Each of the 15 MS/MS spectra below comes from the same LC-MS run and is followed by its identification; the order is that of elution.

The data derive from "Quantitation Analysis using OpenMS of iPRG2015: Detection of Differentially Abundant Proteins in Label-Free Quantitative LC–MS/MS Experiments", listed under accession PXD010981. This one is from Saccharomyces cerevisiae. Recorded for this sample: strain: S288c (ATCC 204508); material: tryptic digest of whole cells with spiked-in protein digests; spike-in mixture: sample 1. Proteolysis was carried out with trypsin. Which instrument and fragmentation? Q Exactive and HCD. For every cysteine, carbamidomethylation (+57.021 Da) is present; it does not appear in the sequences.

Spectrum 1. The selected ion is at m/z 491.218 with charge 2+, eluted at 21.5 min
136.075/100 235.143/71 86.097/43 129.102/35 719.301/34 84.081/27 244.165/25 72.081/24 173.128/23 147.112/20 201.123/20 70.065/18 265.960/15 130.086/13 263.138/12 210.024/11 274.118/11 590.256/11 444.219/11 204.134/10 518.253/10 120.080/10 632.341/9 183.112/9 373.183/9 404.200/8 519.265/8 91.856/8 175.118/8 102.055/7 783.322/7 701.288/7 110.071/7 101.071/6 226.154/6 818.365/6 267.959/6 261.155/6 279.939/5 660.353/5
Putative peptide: YVEGECPK
Reliability: 0.99
Runners-up: nothing close
Matched intensity: 61%
Explained peaks:
136.075/100[imm Y] 235.143/71[a2] 86.097/43[?] 129.102/35[y1-H2O] 719.301/34[y6] 84.081/27[imm K-NH3] 244.165/25[y2] 72.081/24[imm V] 173.128/23[?] 147.112/20[y1] 201.123/20[?] 70.065/18[imm P] 265.960/15[?] 130.086/13[y1-NH3] 263.138/12[b2] 210.024/11[?] 274.118/11[?] 590.256/11[y5] 444.219/11[?] 204.134/10[?] 518.253/10[?] 120.080/10[?] 632.341/9[?] 183.112/9[?] 373.183/9[?] 404.200/8[?] 519.265/8[?] 91.856/8[?] 175.118/8[?] 102.055/7[imm E] 783.322/7[?] 701.288/7[y6-H2O] 110.071/7[?] 101.071/6[?] 226.154/6[y2-H2O] 818.365/6[y7] 267.959/6[?] 261.155/6[?] 279.939/5[?] 660.353/5[?]

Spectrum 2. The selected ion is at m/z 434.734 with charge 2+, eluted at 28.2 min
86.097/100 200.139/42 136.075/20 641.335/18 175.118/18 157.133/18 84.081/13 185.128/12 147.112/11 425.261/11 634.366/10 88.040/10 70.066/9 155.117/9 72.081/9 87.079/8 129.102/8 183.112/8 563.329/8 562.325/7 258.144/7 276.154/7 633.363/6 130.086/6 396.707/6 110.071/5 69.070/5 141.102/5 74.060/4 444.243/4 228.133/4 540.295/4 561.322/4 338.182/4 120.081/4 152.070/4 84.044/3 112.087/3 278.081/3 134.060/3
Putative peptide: NITDLHR
Reliability: 0.90
Runners-up: nothing close
Matched intensity: 49%
Explained peaks:
86.097/100[imm L/I] 200.139/42[a2] 136.075/20[?] 641.335/18[y5] 175.118/18[y1] 157.133/18[?] 84.081/13[?] 185.128/12[?] 147.112/11[?] 425.261/11[y3] 634.366/10[?] 88.040/10[imm D] 70.066/9[?] 155.117/9[?] 72.081/9[?] 87.079/8[?] 129.102/8[?] 183.112/8[?] 563.329/8[?] 562.325/7[?] 258.144/7[?] 276.154/7[?] 633.363/6[?] 130.086/6[?] 396.707/6[?] 110.071/5[imm H] 69.070/5[?] 141.102/5[?] 74.060/4[imm T] 444.243/4[?] 228.133/4[b2] 540.295/4[?] 561.322/4[?] 338.182/4[?] 120.081/4[?] 152.070/4[?] 84.044/3[?] 112.087/3[imm R-NH3] 278.081/3[?] 134.060/3[?]

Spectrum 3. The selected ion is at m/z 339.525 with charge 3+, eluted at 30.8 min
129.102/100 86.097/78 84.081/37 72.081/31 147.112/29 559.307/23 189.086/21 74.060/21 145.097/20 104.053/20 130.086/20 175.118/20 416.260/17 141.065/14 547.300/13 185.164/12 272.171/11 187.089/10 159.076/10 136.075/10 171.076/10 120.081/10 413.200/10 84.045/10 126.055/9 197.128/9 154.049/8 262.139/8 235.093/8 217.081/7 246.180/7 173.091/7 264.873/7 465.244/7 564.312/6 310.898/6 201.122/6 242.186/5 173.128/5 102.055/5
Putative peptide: SELKPSLDK
Reliability: 0.99
Runners-up: nothing close
Matched intensity: 55%
Explained peaks:
129.102/100[y1-H2O] 86.097/78[imm L/I] 84.081/37[imm K-NH3] 72.081/31[?] 147.112/29[y1] 559.307/23[y5] 189.086/21[a2] 74.060/21[y1^2+] 145.097/20[?] 104.053/20[?] 130.086/20[y1-NH3] 175.118/20[?] 416.260/17[?] 141.065/14[?] 547.300/13[?] 185.164/12[?] 272.171/11[?] 187.089/10[?] 159.076/10[?] 136.075/10[?] 171.076/10[?] 120.081/10[?] 413.200/10[internal-PSLD] 84.045/10[imm E-H2O] 126.055/9[?] 197.128/9[?] 154.049/8[?] 262.139/8[y2] 235.093/8[?] 217.081/7[b2] 246.180/7[?] 173.091/7[?] 264.873/7[?] 465.244/7[?] 564.312/6[?] 310.898/6[?] 201.122/6[?] 242.186/5[?] 173.128/5[?] 102.055/5[imm E]

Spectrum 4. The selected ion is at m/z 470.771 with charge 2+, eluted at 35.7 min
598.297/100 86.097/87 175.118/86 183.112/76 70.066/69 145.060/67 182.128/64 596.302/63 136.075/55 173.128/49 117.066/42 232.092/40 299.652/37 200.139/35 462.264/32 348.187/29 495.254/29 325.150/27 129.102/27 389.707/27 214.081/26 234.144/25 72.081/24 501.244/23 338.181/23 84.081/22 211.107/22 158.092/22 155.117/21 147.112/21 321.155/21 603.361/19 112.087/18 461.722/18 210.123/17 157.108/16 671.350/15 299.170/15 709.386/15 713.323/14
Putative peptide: RIAYVYR
Reliability: 0.95
Runners-up: nothing close
Matched intensity: 29%
Explained peaks:
598.297/100[?] 86.097/87[imm L/I] 175.118/86[y1] 183.112/76[?] 70.066/69[?] 145.060/67[?] 182.128/64[?] 596.302/63[?] 136.075/55[imm Y] 173.128/49[?] 117.066/42[?] 232.092/40[?] 299.652/37[?] 200.139/35[?] 462.264/32[precursor-NH3^2+] 348.187/29[?] 495.254/29[?] 325.150/27[?] 129.102/27[?] 389.707/27[?] 214.081/26[?] 234.144/25[?] 72.081/24[imm V] 501.244/23[?] 338.181/23[y2] 84.081/22[?] 211.107/22[?] 158.092/22[y1-NH3] 155.117/21[?] 147.112/21[?] 321.155/21[y2-NH3] 603.361/19[b5] 112.087/18[imm R-NH3] 461.722/18[?] 210.123/17[?] 157.108/16[y1-H2O] 671.350/15[y5] 299.170/15[?] 709.386/15[?] 713.323/14[?]
Another precursor seems to contribute: SGSLTFNSK (2+, m/z 470.74): b2 145.06, y1 147.11, b3 232.09, y2 234.14, y3 348.19, y4 495.25, y5 596.30, y6 709.39

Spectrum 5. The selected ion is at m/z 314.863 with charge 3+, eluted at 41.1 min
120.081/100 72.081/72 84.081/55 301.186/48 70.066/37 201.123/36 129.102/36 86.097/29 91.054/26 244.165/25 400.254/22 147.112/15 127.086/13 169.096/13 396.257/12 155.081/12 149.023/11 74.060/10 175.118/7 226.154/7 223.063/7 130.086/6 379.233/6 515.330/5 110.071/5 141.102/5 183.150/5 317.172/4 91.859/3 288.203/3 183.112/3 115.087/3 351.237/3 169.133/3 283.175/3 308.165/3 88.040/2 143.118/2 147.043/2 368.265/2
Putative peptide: KVPAFVGPK
Reliability: 0.99
Runners-up: nothing close
Matched intensity: 76%
Explained peaks:
120.081/100[imm F] 72.081/72[imm V] 84.081/55[imm K-NH3] 301.186/48[y3] 70.066/37[imm P] 201.123/36[?] 129.102/36[y1-H2O] 86.097/29[?] 91.054/26[?] 244.165/25[y2] 400.254/22[y4] 147.112/15[y1] 127.086/13[internal-GP-CO] 169.096/13[internal-PA] 396.257/12[b4] 155.081/12[internal-GP] 149.023/11[?] 74.060/10[y1^2+] 175.118/7[?] 226.154/7[y2-H2O] 223.063/7[?] 130.086/6[y1-NH3] 379.233/6[b4-NH3] 515.330/5[?] 110.071/5[?] 141.102/5[internal-PA-CO] 183.150/5[?] 317.172/4[?] 91.859/3[?] 288.203/3[?] 183.112/3[?] 115.087/3[?] 351.237/3[?] 169.133/3[?] 283.175/3[y3-H2O] 308.165/3[?] 88.040/2[?] 143.118/2[?] 147.043/2[?] 368.265/2[a4]

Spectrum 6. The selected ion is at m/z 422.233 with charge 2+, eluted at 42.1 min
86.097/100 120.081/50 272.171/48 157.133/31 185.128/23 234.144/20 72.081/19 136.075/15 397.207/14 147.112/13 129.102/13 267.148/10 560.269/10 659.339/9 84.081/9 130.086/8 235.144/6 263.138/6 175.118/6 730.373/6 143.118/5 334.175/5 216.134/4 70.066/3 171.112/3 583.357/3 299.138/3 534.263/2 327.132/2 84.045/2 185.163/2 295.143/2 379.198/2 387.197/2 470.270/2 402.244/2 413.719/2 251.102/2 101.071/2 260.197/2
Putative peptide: LAVYYSK
Reliability: 0.99
Runners-up: nothing close
Matched intensity: 71%
Explained peaks:
86.097/100[imm L/I] 120.081/50[?] 272.171/48[?] 157.133/31[a2] 185.128/23[b2] 234.144/20[y2] 72.081/19[imm V] 136.075/15[imm Y] 397.207/14[y3] 147.112/13[y1] 129.102/13[y1-H2O] 267.148/10[?] 560.269/10[y4] 659.339/9[y5] 84.081/9[imm K-NH3] 130.086/8[y1-NH3] 235.144/6[internal-VY-CO] 263.138/6[internal-VY] 175.118/6[?] 730.373/6[y6] 143.118/5[internal-AV-CO] 334.175/5[internal-AVY] 216.134/4[y2-H2O] 70.066/3[?] 171.112/3[internal-AV] 583.357/3[?] 299.138/3[internal-YY-CO] 534.263/2[?] 327.132/2[internal-YY] 84.045/2[?] 185.163/2[?] 295.143/2[?] 379.198/2[y3-H2O] 387.197/2[?] 470.270/2[?] 402.244/2[?] 413.719/2[precursor-NH3^2+] 251.102/2[internal-YS] 101.071/2[?] 260.197/2[?]

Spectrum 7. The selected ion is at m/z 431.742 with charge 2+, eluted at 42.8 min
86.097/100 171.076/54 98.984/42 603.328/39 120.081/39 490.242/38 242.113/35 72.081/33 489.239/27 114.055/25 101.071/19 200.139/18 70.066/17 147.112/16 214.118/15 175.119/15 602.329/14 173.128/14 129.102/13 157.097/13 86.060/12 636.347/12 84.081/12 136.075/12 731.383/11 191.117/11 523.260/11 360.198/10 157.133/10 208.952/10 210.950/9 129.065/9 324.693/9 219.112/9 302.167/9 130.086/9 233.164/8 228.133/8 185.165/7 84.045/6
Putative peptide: FILNNNK
Reliability: 0.95
Runners-up: nothing close
Matched intensity: 31%
Explained peaks:
86.097/100[imm L/I] 171.076/54[?] 98.984/42[?] 603.328/39[?] 120.081/39[imm F] 490.242/38[?] 242.113/35[?] 72.081/33[?] 489.239/27[y4] 114.055/25[?] 101.071/19[?] 200.139/18[?] 70.066/17[?] 147.112/16[y1] 214.118/15[?] 175.119/15[?] 602.329/14[b5] 173.128/14[?] 129.102/13[y1-H2O] 157.097/13[?] 86.060/12[?] 636.347/12[?] 84.081/12[imm K-NH3] 136.075/12[?] 731.383/11[?] 191.117/11[?] 523.260/11[?] 360.198/10[?] 157.133/10[?] 208.952/10[?] 210.950/9[?] 129.065/9[?] 324.693/9[?] 219.112/9[?] 302.167/9[?] 130.086/9[y1-NH3] 233.164/8[a2] 228.133/8[?] 185.165/7[?] 84.045/6[?]

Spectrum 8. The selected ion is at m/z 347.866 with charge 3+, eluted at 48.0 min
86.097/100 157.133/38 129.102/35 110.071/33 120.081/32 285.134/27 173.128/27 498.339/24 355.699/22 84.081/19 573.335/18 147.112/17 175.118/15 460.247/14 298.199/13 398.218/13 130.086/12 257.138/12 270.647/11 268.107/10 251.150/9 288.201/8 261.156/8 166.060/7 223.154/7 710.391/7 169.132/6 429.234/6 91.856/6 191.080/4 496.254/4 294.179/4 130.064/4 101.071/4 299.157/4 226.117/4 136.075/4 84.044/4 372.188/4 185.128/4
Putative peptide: ALFHLAQNK
Reliability: 0.99
Runners-up: nothing close
Matched intensity: 74%
Explained peaks:
86.097/100[imm L/I] 157.133/38[a2] 129.102/35[y1-H2O] 110.071/33[imm H] 120.081/32[imm F] 285.134/27[internal-FH] 173.128/27[?] 498.339/24[?] 355.699/22[y6^2+] 84.081/19[imm K-NH3] 573.335/18[y5] 147.112/17[y1] 175.118/15[?] 460.247/14[y4] 298.199/13[?] 398.218/13[internal-LFH] 130.086/12[y1-NH3] 257.138/12[internal-FH-CO] 270.647/11[?] 268.107/10[?] 251.150/9[internal-HL] 288.201/8[?] 261.156/8[y2] 166.060/7[?] 223.154/7[internal-HL-CO] 710.391/7[y6] 169.132/6[?] 429.234/6[y7^2+] 91.856/6[?] 191.080/4[?] 496.254/4[?] 294.179/4[?] 130.064/4[?] 101.071/4[imm Q] 299.157/4[?] 226.117/4[?] 136.075/4[?] 84.044/4[imm Q-NH3] 372.188/4[y3-NH3] 185.128/4[b2]

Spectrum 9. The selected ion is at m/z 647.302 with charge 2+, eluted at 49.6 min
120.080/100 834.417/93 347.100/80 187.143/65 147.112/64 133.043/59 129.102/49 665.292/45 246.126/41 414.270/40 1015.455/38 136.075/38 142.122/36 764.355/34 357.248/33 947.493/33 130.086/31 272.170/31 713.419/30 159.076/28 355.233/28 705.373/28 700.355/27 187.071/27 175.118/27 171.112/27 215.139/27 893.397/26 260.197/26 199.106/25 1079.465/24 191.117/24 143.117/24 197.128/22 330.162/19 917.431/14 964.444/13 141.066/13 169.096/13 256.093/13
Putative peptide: ADCIEESASALK
Reliability: 0.99
Runners-up: nothing close
Matched intensity: 37%
Explained peaks:
120.080/100[?] 834.417/93[y8] 347.100/80[b3] 187.143/65[?] 147.112/64[y1] 133.043/59[imm C(cam)] 129.102/49[y1-H2O] 665.292/45[?] 246.126/41[?] 414.270/40[?] 1015.455/38[?] 136.075/38[?] 142.122/36[?] 764.355/34[?] 357.248/33[?] 947.493/33[y9] 130.086/31[y1-NH3] 272.170/31[?] 713.419/30[?] 159.076/28[a2] 355.233/28[?] 705.373/28[y7] 700.355/27[?] 187.071/27[b2] 175.118/27[?] 171.112/27[?] 215.139/27[?] 893.397/26[?] 260.197/26[y2] 199.106/25[?] 1079.465/24[?] 191.117/24[?] 143.117/24[?] 197.128/22[?] 330.162/19[?] 917.431/14[?] 964.444/13[?] 141.066/13[?] 169.096/13[?] 256.093/13[?]

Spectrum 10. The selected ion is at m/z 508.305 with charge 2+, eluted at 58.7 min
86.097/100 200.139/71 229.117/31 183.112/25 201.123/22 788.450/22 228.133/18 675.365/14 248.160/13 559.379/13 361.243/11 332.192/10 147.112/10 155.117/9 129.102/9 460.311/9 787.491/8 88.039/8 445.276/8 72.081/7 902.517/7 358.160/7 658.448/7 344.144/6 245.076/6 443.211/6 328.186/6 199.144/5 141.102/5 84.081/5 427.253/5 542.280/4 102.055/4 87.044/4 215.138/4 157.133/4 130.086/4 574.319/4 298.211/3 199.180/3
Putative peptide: LDEVVVITK
Reliability: 0.99
Runners-up: nothing close
Matched intensity: 61%
Explained peaks:
86.097/100[imm L/I] 200.139/71[?] 229.117/31[b2] 183.112/25[?] 201.123/22[a2] 788.450/22[?] 228.133/18[?] 675.365/14[?] 248.160/13[y2] 559.379/13[y5] 361.243/11[y3] 332.192/10[?] 147.112/10[y1] 155.117/9[?] 129.102/9[y1-H2O] 460.311/9[y4] 787.491/8[y7] 88.039/8[imm D] 445.276/8[?] 72.081/7[imm V] 902.517/7[y8] 358.160/7[b3] 658.448/7[y6] 344.144/6[internal-DEV] 245.076/6[internal-DE] 443.211/6[internal-DEVV] 328.186/6[internal-EVV] 199.144/5[internal-VV] 141.102/5[?] 84.081/5[imm K-NH3] 427.253/5[internal-EVVV] 542.280/4[?] 102.055/4[imm E] 87.044/4[?] 215.138/4[internal-IT] 157.133/4[?] 130.086/4[y1-NH3] 574.319/4[?] 298.211/3[internal-VVV] 199.180/3[?]

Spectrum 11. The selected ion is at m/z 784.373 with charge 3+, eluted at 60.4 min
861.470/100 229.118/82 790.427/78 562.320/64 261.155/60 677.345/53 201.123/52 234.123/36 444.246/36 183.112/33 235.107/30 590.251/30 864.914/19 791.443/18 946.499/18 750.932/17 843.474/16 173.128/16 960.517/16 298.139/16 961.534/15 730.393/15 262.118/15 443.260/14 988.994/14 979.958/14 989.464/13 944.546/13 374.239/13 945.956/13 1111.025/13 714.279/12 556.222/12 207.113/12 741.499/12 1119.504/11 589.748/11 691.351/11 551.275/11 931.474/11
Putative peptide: LDFSSSNSHNSSQVALDSTINK
Reliability: 0.90
Runners-up: nothing close
Matched intensity: 54%
Explained peaks:
861.470/100[y8] 229.118/82[b2] 790.427/78[y7] 562.320/64[y5] 261.155/60[y2] 677.345/53[y6] 201.123/52[a2] 234.123/36[?] 444.246/36[?] 183.112/33[?] 235.107/30[internal-FS] 590.251/30[?] 864.914/19[?] 791.443/18[?] 946.499/18[?] 750.932/17[?] 843.474/16[?] 173.128/16[?] 960.517/16[?] 298.139/16[?] 961.534/15[?] 730.393/15[?] 262.118/15[?] 443.260/14[?] 988.994/14[?] 979.958/14[y19-NH3^2+] 989.464/13[?] 944.546/13[?] 374.239/13[y3] 945.956/13[?] 1111.025/13[?] 714.279/12[?] 556.222/12[?] 207.113/12[internal-FS-CO] 741.499/12[?] 1119.504/11[y21^2+] 589.748/11[?] 691.351/11[?] 551.275/11[?] 931.474/11[?]

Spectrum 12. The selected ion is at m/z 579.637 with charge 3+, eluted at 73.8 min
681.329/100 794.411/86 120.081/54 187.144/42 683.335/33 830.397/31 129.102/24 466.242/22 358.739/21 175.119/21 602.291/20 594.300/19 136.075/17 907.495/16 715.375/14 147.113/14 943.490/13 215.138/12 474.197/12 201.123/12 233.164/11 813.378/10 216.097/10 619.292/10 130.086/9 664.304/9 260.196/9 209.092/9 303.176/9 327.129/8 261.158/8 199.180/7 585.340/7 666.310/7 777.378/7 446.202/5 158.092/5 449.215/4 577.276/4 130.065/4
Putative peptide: DIKPDNFLISQYQR
Reliability: 0.99
Runners-up: nothing close
Matched intensity: 72%
Explained peaks:
681.329/100[y5] 794.411/86[y6] 120.081/54[imm F] 187.144/42[?] 683.335/33[b6] 830.397/31[b7] 129.102/24[?] 466.242/22[y3] 358.739/21[?] 175.119/21[y1] 602.291/20[?] 594.300/19[y4] 136.075/17[imm Y] 907.495/16[y7] 715.375/14[?] 147.113/14[?] 943.490/13[b8] 215.138/12[?] 474.197/12[internal-PDNF] 201.123/12[a2] 233.164/11[internal-FL-CO] 813.378/10[b7-NH3] 216.097/10[internal-SQ] 619.292/10[?] 130.086/9[?] 664.304/9[y5-NH3] 260.196/9[?] 209.092/9[?] 303.176/9[y2] 327.129/8[internal-PDN] 261.158/8[internal-FL] 199.180/7[?] 585.340/7[?] 666.310/7[b6-NH3] 777.378/7[y6-NH3] 446.202/5[?] 158.092/5[y1-NH3] 449.215/4[y3-NH3] 577.276/4[y4-NH3] 130.065/4[?]

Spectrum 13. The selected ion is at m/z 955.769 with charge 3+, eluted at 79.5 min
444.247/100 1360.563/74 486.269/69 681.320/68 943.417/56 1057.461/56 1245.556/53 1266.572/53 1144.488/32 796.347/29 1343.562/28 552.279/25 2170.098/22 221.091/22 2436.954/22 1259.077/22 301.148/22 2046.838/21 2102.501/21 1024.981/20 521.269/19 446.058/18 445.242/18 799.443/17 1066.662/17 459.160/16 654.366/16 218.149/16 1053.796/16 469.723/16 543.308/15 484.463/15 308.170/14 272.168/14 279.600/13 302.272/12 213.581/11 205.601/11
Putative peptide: GYIPPYKPAVSNSMDTSNFDEEFTR
Reliability: 0.90
Runners-up: nothing close
Matched intensity: 51%
Explained peaks:
444.247/100[?] 1360.563/74[y11] 486.269/69[internal-PPYK] 681.320/68[y5] 943.417/56[y7] 1057.461/56[y8] 1245.556/53[y10] 1266.572/53[y22^2+] 1144.488/32[y9] 796.347/29[y6] 1343.562/28[?] 552.279/25[y4] 2170.098/22[?] 221.091/22[b2] 2436.954/22[?] 1259.077/22[?] 301.148/22[internal-VSN] 2046.838/21[?] 2102.501/21[?] 1024.981/20[?] 521.269/19[?] 446.058/18[?] 445.242/18[?] 799.443/17[?] 1066.662/17[?] 459.160/16[?] 654.366/16[?] 218.149/16[?] 1053.796/16[?] 469.723/16[?] 543.308/15[?] 484.463/15[?] 308.170/14[?] 272.168/14[?] 279.600/13[?] 302.272/12[?] 213.581/11[?] 205.601/11[?]

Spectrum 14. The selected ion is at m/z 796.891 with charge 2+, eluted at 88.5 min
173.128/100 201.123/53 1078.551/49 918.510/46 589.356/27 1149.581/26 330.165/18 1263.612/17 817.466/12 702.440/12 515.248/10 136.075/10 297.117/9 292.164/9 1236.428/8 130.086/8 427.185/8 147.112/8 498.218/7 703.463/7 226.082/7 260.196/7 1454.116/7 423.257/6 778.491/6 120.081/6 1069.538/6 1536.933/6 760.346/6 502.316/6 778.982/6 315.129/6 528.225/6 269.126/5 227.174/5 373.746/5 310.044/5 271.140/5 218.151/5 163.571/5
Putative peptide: SLENACTDISELLK
Reliability: 0.99
Runners-up: nothing close
Matched intensity: 78%
Explained peaks:
173.128/100[a2] 201.123/53[b2] 1078.551/49[y9] 918.510/46[y8] 589.356/27[y5] 1149.581/26[y10] 330.165/18[b3] 1263.612/17[y11] 817.466/12[y7] 702.440/12[y6] 515.248/10[b5] 136.075/10[?] 297.117/9[internal-ENA-H2O] 292.164/9[?] 1236.428/8[?] 130.086/8[y1-NH3] 427.185/8[b4-NH3] 147.112/8[y1] 498.218/7[b5-NH3] 703.463/7[?] 226.082/7[?] 260.196/7[y2] 1454.116/7[?] 423.257/6[?] 778.491/6[?] 120.081/6[?] 1069.538/6[?] 1536.933/6[?] 760.346/6[?] 502.316/6[y4] 778.982/6[?] 315.129/6[internal-ENA] 528.225/6[?] 269.126/5[?] 227.174/5[internal-LL] 373.746/5[?] 310.044/5[?] 271.140/5[?] 218.151/5[?] 163.571/5[?]

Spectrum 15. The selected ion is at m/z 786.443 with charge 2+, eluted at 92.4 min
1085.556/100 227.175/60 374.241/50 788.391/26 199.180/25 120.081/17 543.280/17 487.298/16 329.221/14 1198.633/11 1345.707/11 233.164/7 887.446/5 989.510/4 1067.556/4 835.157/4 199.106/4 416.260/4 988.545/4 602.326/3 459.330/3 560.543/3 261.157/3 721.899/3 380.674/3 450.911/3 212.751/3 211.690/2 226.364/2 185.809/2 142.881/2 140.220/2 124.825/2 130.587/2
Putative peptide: IIFLPTVGEDAIQR
Reliability: 0.99
Runners-up: nothing close
Matched intensity: 85%
Explained peaks:
1085.556/100[y10] 227.175/60[b2] 374.241/50[b3] 788.391/26[y7] 199.180/25[a2] 120.081/17[imm F] 543.280/17[y10^2+] 487.298/16[y4] 329.221/14[?] 1198.633/11[y11] 1345.707/11[y12] 233.164/7[internal-IF-CO] 887.446/5[y8] 989.510/4[?] 1067.556/4[?] 835.157/4[?] 199.106/4[internal-PT] 416.260/4[y3] 988.545/4[?] 602.326/3[y5] 459.330/3[?] 560.543/3[?] 261.157/3[internal-IF] 721.899/3[?] 380.674/3[?] 450.911/3[?] 212.751/3[?] 211.690/2[?] 226.364/2[?] 185.809/2[?] 142.881/2[?] 140.220/2[?] 124.825/2[?] 130.587/2[?]